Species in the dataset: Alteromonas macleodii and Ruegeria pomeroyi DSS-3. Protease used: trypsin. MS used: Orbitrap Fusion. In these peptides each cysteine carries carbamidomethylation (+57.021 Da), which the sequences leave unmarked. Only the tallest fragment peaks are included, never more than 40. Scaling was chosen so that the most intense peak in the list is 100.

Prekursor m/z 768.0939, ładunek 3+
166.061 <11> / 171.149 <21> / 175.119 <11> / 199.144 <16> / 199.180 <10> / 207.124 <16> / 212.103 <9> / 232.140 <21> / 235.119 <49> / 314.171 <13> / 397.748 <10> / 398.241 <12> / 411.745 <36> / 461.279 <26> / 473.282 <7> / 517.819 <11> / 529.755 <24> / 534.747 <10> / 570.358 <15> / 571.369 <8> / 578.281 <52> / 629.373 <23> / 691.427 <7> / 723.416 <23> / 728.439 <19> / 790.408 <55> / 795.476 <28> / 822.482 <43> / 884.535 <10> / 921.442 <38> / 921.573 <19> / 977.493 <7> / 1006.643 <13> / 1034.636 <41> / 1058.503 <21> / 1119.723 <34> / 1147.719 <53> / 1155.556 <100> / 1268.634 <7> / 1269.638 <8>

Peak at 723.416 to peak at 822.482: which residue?
The residue matching the gap of 99.066 is valine (V), residue mass 99.068.

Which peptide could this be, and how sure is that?
LRELPNVVLLPHMGSATLEGR (0.99)

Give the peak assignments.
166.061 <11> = none / 171.149 <21> = internal VV-CO / 175.119 <11> = y1 / 199.144 <16> = internal VV / 199.180 <10> = none / 207.124 <16> = internal PH-CO / 212.103 <9> = internal PN / 232.140 <21> = y2 / 235.119 <49> = internal PH / 314.171 <13> = none / 397.748 <10> = none / 398.241 <12> = none / 411.745 <36> = b7 2+ / 461.279 <26> = b8 2+ / 473.282 <7> = none / 517.819 <11> = b9 2+ / 529.755 <24> = y10 2+ / 534.747 <10> = none / 570.358 <15> = none / 571.369 <8> = none / 578.281 <52> = y11 2+ / 629.373 <23> = none / 691.427 <7> = none / 723.416 <23> = b6 / 728.439 <19> = none / 790.408 <55> = y8 / 795.476 <28> = none / 822.482 <43> = b7 / 884.535 <10> = none / 921.442 <38> = y9 / 921.573 <19> = none / 977.493 <7> = none / 1006.643 <13> = a9 / 1034.636 <41> = b9 / 1058.503 <21> = y10 / 1119.723 <34> = a10 / 1147.719 <53> = b10 / 1155.556 <100> = y11 / 1268.634 <7> = y12 / 1269.638 <8> = y12 13C

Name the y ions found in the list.
y1, y2, y8, y9, y10, y11 and y12.